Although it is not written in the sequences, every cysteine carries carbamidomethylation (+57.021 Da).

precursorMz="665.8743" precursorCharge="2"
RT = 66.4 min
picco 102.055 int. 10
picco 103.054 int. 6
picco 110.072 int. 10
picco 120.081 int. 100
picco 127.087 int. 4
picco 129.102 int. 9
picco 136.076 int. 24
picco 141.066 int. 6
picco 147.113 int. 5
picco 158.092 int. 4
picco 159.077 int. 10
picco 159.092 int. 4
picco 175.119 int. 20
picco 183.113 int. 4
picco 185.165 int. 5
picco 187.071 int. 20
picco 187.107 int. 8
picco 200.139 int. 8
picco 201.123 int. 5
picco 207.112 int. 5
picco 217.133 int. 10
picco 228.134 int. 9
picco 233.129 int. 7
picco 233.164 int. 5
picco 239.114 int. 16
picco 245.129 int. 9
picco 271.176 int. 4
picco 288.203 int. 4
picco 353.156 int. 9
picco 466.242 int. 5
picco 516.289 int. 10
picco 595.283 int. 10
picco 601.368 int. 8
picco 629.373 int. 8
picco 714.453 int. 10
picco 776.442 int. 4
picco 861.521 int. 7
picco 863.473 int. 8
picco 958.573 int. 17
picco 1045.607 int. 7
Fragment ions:
y(1) +R 175.119
y(2) +L 288.203
y(5) +AEL 601.368
y(6) +L 714.453
y(7) +F 861.521
y(8) +P 958.573
y(9) +S 1045.607
b(2) +GE 187.071
y(1)-NH3 158.092
y(2)-NH3 271.176
a(2) 159.077
int VS 187.107
int PF-CO 217.133
int PF 245.129
imm(E) 102.055
imm(F) 120.081
Assignment: GEVSPFLAELLR
Conf.: 0.99
Chemical formula: C61H99N15O18 | Monoisotopic mass: 1329.7293 Da | Intensity explained: 57% | Backbone bonds with an ion: 8 of 11 | Order not fixed by the main ion series: G1-E2, A8-L10
Probable co-eluting peptide: THNLEPYFESFINNLR, 3+, precursor 665.33. Ions: b(2) 239.114, b(3) 353.156, b(4) 466.242, y(4) 516.289, b(5) 595.283, y(5) 629.373, y(6) 776.442, y(7) 863.473

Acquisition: Digestion protease: trypsin. The fragmentation method was HCD.